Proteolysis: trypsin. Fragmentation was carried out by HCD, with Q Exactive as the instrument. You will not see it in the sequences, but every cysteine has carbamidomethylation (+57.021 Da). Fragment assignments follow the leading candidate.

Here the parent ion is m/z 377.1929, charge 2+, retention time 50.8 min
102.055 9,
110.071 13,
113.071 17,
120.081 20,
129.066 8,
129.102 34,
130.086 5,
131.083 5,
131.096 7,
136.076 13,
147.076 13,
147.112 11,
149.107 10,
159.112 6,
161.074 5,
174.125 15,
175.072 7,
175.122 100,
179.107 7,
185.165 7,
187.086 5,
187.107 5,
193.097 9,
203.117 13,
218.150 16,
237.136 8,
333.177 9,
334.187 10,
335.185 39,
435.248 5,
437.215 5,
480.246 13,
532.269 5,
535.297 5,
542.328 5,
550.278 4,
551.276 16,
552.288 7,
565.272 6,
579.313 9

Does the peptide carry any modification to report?
None to report.

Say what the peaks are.
* 120.081 = immonium F
* 129.102 = y1-H2O
* 130.086 = y1-NH3
* 147.076 = a2
* 147.112 = y1
* 175.072 = b2
* 218.150 = y2
* 333.177 = y3
* 480.246 = y4
* 579.313 = y5

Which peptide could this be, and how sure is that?
SSVFDAK (firm, 99%)

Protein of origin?
Ubiquitin-like protease family profile domain-containing protein (LOC112277423, A9TUL1), residues 778 to 784; it is shared, with other genes numbering 1.

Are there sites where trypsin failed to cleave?
No site was missed.

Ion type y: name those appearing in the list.
y1, y2, y3, y4 and y5.

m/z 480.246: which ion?
m/z 480.246, ion y4, the last 4 residues (FDAK), charge 1+.